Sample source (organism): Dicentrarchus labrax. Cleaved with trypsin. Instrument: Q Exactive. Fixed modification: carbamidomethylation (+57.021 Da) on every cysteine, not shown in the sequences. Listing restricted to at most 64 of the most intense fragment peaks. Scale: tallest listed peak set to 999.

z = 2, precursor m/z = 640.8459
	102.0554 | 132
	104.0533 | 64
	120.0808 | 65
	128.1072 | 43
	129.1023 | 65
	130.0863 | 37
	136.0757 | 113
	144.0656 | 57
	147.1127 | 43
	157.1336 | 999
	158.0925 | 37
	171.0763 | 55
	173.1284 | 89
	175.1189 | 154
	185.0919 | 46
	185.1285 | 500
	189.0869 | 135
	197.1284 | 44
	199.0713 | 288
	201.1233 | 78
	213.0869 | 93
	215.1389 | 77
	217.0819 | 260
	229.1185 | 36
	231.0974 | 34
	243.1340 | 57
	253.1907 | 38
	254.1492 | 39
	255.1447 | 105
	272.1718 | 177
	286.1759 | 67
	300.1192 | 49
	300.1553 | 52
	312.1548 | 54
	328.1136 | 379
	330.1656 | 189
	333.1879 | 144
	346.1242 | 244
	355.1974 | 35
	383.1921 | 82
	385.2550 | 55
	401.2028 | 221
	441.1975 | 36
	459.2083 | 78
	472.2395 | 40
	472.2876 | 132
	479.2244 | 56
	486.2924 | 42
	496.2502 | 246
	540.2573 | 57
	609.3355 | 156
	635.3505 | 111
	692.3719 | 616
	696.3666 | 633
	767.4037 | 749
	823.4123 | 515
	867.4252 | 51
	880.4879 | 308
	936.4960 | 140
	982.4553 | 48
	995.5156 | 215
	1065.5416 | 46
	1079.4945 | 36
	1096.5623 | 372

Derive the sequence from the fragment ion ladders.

Neutral mass 1279.677 Da (precursor m/z 640.8459, 2+).

y fragments, read from the C-terminus, starting with one water and one proton (19.018):
y1 175.1189: +156.1011 = R
y3 333.1879: +158.0690 = a gap (could be A + S, or G + T, in either order)
y4 496.2502: +163.0623 = Y
y5 609.3355: +113.0853 = L/I
y6 696.3666: +87.0311 = S
y7 767.4037: +71.0371 = A
y8 880.4879: +113.0842 = L/I
y9 995.5156: +115.0277 = D
y10 1096.5623: +101.0467 = T
Intact peptide (MH+) less the final y ion: 184.12 = a gap (could be A + L/I, in either order)

b series, read from the N-terminus, beginning at a proton (1.007):
b2 185.1285: +184.1212 = a gap (could be A + L/I, in either order)
b3 286.1759: +101.0474 = T
b4 401.2028: +115.0269 = D

So far the sequence reads <184.1212>TDLASLY<158.0690>R, with masses in place of the unread parts. Any L could be I.

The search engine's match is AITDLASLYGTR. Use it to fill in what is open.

184.1212 Da is AI, whose residues add up to 184.121.
158.0690 Da is GT, whose residues add up to 158.069.
Whole peptide: calculated 1279.677 Da, measured 1279.677.

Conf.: high, 99%
Fragment assignments: [(136.0757, "Imm-Y"), (157.1336, "a2"), (158.0925, "y1-NH3"), (173.1284, "int(SL-CO)"), (175.1189, "y1"), (185.1285, "b2"), (189.0869, "int(TD-CO)"), (197.1284, "int(IT-H2O)"), (199.0713, "int(TD-H2O)"), (201.1233, "int(SL)"), (215.1389, "int(IT)"), (217.0819, "int(TD)"), (229.1185, "int(DL)"), (286.1759, "b3"), (300.1553, "int(DLA)"), (312.1548, "int(ITD-H2O)"), (330.1656, "int(ITD)"), (333.1879, "y3"), (383.1921, "b4-H2O"), (401.2028, "b4"), (479.2244, "y4-NH3"), (496.2502, "y4"), (609.3355, "y5"), (696.3666, "y6"), (767.4037, "y7"), (880.4879, "y8"), (995.5156, "y9"), (1096.5623, "y10")]